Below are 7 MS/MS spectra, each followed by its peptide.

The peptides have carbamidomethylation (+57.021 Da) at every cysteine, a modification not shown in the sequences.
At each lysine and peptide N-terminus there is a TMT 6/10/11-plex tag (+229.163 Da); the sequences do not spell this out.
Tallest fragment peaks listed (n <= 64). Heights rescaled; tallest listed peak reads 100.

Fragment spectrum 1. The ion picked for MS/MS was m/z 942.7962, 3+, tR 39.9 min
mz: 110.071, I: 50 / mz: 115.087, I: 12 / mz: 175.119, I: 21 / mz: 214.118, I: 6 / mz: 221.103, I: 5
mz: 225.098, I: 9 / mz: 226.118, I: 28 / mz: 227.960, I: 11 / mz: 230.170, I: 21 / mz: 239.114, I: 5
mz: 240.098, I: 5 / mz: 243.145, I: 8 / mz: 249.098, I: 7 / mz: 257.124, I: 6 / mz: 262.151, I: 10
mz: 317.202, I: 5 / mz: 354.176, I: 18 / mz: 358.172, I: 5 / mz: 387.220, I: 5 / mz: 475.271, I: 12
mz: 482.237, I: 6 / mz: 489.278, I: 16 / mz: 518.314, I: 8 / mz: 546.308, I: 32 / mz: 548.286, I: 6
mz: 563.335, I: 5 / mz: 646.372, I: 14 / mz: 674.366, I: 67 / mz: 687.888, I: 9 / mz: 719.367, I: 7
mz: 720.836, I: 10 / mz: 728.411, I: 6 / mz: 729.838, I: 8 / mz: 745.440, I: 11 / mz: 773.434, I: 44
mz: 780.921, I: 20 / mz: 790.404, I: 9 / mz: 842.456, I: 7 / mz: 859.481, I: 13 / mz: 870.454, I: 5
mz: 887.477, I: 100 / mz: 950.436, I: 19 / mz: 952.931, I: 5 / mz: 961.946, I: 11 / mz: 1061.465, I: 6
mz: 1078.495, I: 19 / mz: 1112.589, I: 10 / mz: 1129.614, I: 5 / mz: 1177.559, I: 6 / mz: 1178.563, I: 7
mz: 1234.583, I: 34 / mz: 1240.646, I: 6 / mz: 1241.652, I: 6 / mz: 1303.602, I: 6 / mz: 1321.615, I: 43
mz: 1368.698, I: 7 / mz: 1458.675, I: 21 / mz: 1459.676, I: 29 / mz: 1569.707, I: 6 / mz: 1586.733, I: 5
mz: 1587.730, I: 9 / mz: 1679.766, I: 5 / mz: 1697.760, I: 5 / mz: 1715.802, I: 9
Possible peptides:
1. STGAQVNPQQQHSGVQCATEQVSR (confident)
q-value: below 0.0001
What each peak is: 175.119 = y1 +R, 262.151 = y2 +S, 489.278 = y4 +QV, 719.367 = y6 +TE, 790.404 = y7 +A, 950.436 = y8 +C, 1078.495 = y9 +Q, 1177.559 = y10 +V, 1234.583 = y11 +G, 1321.615 = y12 +S, 1458.675 = y13 +H, 729.838 = y13++, 1586.733 = y14 +Q, 317.202 = b1 +S, 475.271 = b3 +TG, 546.308 = b4 +A, 674.366 = b5 +Q, 773.434 = b6 +V, 887.477 = b7 +N, 1112.589 = b9 +PQ, 1240.646 = b10 +Q, 1368.698 = b11 +Q, 1061.465 = y9-NH3, 1303.602 = y12-H2O, 720.836 = y13-H2O++, 1569.707 = y14-NH3, 1697.760 = y15-NH3, 961.946 = y17-NH3++, 870.454 = b7-NH3, 518.314 = a4, 646.372 = a5, 745.440 = a6, 859.481 = a7, 214.118 = VN internal, 225.098 = HS internal, 226.118 = PQ internal, 257.124 = QQ internal, 354.176 = PQQ internal, 358.172 = TGAQ internal, 482.237 = PQQQ internal, 110.071 = immonium H, 230.170 = cleaved tag, 1178.563 = y10 M+1, 1241.652 = b10 M+1, 1459.676 = y13 M+1, 1587.730 = y14 M+1

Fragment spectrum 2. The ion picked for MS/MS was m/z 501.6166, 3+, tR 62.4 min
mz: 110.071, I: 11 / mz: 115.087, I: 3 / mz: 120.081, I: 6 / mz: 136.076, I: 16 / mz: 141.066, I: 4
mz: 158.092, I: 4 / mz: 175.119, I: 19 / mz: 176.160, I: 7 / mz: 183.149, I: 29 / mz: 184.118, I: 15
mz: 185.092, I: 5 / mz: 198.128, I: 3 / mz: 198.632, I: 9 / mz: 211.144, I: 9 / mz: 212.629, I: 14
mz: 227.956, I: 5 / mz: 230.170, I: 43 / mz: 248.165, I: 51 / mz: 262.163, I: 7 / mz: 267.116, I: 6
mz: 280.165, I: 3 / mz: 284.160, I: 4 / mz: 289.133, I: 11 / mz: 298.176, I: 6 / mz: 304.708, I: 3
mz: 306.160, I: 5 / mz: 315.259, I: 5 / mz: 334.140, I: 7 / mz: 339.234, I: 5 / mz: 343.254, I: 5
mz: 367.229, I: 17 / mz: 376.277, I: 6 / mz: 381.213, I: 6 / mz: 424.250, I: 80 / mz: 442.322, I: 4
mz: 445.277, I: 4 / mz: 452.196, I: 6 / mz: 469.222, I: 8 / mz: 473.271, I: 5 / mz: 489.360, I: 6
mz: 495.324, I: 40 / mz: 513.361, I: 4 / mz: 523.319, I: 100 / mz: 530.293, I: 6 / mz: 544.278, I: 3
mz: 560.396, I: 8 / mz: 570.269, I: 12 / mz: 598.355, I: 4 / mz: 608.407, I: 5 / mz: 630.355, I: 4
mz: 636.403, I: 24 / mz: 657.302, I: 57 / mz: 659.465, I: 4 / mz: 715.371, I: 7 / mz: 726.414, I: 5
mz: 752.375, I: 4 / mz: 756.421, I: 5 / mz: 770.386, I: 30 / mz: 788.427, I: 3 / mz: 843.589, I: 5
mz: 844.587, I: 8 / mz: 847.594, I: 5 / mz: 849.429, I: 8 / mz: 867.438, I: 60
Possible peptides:
1. HGVIPLSTYMR (confident)
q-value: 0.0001
What each peak is: 175.119 = y1 +R, 306.160 = y2 +M, 469.222 = y3 +Y, 570.269 = y4 +T, 657.302 = y5 +S, 770.386 = y6 +L, 867.438 = y7 +P, 367.229 = b1 +H, 184.118 = b1++, 424.250 = b2 +G, 212.629 = b2++, 523.319 = b3 +V, 262.163 = b3++, 636.403 = b4 +I, 158.092 = y1-NH3, 289.133 = y2-NH3, 452.196 = y3-NH3, 752.375 = y6-H2O, 849.429 = y7-H2O, 339.234 = a1, 495.324 = a3, 608.407 = a4, 183.149 = IP-CO internal, 211.144 = IP internal, 280.165 = PLS-H2O internal, 298.176 = PLS internal, 110.071 = immonium H, 136.076 = immonium Y, 230.170 = cleaved tag

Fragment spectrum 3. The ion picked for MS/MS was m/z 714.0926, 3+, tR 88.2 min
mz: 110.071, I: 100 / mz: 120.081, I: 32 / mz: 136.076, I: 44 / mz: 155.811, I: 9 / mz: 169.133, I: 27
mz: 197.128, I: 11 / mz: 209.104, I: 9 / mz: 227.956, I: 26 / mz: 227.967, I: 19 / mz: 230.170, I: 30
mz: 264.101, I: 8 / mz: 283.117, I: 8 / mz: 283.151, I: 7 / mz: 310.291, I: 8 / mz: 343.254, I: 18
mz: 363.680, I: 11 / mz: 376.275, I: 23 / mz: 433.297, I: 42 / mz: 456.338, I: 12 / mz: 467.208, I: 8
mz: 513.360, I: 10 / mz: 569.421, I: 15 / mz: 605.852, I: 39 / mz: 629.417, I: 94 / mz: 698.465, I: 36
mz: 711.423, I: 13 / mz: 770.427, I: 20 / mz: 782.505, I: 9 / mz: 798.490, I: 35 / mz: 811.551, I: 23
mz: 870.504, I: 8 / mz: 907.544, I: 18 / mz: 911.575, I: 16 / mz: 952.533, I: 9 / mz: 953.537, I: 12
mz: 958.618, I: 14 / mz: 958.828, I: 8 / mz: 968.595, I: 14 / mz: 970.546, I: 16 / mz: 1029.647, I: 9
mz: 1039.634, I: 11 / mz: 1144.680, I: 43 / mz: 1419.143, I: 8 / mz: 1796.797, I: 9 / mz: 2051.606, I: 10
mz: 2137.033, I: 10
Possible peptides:
1. ILGLGDLGANGMGIPVGK (confident)
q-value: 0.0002
What each peak is: 376.275 = y1 +K, 433.297 = y2 +G, 629.417 = y4 +PV, 343.254 = b1 +I, 456.338 = b2 +L, 513.360 = b3 +G, 798.490 = b6 +LGD, 911.575 = b7 +L, 968.595 = b8 +G, 1039.634 = b9 +A, 230.170 = cleaved tag

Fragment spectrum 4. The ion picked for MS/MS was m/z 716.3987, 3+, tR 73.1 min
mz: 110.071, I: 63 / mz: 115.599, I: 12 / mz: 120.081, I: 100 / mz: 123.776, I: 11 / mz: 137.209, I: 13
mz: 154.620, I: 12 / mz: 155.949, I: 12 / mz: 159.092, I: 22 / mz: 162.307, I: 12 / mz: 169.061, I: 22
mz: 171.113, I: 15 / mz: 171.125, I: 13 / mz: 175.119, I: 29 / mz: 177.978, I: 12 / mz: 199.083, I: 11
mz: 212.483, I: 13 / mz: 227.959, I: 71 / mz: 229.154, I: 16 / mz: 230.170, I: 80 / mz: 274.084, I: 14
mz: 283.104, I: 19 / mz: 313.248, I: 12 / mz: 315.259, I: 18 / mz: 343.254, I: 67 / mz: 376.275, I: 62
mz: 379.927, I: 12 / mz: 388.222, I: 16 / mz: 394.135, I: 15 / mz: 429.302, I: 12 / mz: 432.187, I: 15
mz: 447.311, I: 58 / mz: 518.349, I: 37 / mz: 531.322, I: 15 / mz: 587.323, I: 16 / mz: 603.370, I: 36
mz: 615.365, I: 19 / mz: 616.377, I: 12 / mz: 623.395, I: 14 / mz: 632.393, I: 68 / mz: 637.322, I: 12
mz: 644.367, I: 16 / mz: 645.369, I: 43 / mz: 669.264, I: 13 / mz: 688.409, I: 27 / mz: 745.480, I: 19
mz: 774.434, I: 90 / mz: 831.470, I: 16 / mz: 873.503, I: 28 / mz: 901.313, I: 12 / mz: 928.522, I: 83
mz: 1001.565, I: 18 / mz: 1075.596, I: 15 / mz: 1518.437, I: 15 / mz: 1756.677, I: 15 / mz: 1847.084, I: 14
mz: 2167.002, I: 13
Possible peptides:
1. IPYNGVQAFPTNVTLQR (confident)
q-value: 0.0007
What each peak is: 175.119 = y1 +R, 616.377 = y5, 831.470 = y7 +TN, 928.522 = y8 +P, 1075.596 = y9 +F, 343.254 = b1 +I, 603.370 = b3 +PY, 774.434 = b5 +NG, 873.503 = b6 +V, 1001.565 = b7 +Q, 315.259 = a1, 432.187 = PYNG internal, 120.081 = immonium F, 230.170 = cleaved tag

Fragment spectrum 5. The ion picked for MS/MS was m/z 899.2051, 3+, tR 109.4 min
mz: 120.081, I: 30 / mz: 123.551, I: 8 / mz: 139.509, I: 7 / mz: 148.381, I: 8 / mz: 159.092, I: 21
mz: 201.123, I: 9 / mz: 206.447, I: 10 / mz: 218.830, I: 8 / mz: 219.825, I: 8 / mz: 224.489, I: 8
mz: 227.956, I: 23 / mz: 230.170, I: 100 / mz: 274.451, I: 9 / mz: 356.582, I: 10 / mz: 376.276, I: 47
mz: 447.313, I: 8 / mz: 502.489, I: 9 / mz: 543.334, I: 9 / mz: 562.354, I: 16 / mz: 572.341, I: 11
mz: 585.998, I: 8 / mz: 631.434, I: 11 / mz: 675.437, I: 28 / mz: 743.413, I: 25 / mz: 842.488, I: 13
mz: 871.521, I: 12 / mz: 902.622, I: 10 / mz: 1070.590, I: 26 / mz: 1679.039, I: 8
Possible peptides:
1. LAEAEVLDVFPPVTLQLLAAK (fairly confident)
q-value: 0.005
What each peak is: 376.276 = y1 +K, 447.313 = y2 +A, 631.434 = y4 +LA, 543.334 = b3 +LAE, 743.413 = b5 +AE, 842.488 = b6 +V, 1070.590 = b8 +LD, 120.081 = immonium F, 230.170 = cleaved tag

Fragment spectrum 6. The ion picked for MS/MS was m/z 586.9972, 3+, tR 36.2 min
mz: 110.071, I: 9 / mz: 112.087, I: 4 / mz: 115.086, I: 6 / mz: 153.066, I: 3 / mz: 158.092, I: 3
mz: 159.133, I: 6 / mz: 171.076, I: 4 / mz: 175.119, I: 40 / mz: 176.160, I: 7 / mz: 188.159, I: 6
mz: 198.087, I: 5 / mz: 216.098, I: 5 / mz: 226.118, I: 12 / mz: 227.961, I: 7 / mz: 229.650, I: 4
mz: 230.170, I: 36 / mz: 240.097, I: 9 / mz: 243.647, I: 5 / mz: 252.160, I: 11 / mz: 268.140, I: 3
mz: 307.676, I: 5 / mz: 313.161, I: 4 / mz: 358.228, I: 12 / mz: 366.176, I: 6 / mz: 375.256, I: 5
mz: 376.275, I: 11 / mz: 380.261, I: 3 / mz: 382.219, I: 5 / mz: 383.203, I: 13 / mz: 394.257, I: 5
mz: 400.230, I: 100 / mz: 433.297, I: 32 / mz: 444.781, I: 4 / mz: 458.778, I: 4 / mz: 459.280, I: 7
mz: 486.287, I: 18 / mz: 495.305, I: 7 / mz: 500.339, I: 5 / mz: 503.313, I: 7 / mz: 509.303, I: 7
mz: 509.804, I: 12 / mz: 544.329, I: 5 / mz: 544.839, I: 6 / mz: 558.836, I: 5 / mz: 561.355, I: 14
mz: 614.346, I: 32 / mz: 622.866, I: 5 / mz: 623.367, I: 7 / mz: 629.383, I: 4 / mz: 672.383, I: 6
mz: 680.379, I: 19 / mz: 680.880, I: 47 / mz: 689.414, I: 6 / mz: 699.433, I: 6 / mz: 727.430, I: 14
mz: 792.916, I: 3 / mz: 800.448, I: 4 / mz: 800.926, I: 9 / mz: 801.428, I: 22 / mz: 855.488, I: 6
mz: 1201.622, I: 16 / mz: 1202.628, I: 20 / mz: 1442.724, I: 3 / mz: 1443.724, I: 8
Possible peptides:
1. QQQLQSQQQGK (fairly confident)
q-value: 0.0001
What each peak is: 376.275 = y1 +K, 433.297 = y2 +G, 561.355 = y3 +Q, 689.414 = y4 +Q, 358.228 = b1 +Q, 486.287 = b2 +Q, 614.346 = b3 +Q, 727.430 = b4 +L, 855.488 = b5 +Q, 544.329 = y3-NH3, 672.383 = y4-NH3, 800.448 = y5-NH3, 699.433 = a4, 230.170 = cleaved tag

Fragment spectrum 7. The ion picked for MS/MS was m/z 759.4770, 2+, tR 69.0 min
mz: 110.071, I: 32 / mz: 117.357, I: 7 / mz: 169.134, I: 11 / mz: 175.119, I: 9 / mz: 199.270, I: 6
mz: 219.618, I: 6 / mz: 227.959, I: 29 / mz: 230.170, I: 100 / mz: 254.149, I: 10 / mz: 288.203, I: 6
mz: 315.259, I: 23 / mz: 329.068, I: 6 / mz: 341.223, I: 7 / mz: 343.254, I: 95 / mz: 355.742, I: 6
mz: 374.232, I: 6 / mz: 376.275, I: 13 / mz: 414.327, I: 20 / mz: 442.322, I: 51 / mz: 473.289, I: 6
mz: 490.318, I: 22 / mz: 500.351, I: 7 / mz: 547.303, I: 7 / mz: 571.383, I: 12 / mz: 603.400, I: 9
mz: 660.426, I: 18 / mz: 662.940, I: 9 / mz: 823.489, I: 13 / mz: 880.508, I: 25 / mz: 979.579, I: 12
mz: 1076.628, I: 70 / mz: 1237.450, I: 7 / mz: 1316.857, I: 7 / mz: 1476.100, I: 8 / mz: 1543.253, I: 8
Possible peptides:
1. LVPVGYGINK (confident)
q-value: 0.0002
What each peak is: 376.275 = y1 +K, 490.318 = y2 +N, 603.400 = y3 +I, 660.426 = y4 +G, 823.489 = y5 +Y, 880.508 = y6 +G, 979.579 = y7 +V, 1076.628 = y8 +P, 343.254 = b1 +L, 442.322 = b2 +V, 473.289 = y2-NH3, 315.259 = a1, 414.327 = a2, 254.149 = PVG internal, 230.170 = cleaved tag

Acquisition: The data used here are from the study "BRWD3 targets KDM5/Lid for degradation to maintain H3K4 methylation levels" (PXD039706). The sample was obtained from Drosophila melanogaster. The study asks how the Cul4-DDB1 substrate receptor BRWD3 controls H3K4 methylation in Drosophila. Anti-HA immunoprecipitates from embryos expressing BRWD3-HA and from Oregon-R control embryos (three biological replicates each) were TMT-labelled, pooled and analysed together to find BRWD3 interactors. Recorded for this sample: material: embryos; time: 18-24 h after egg laying; extract: anti-HA immunoprecipitation; mixed conditions: BRWD3-HA IP and Oregon-R control IP, 3 replicates each. The proteins were cleaved with trypsin. MS2 spectra: HCD, acquired on Orbitrap Fusion.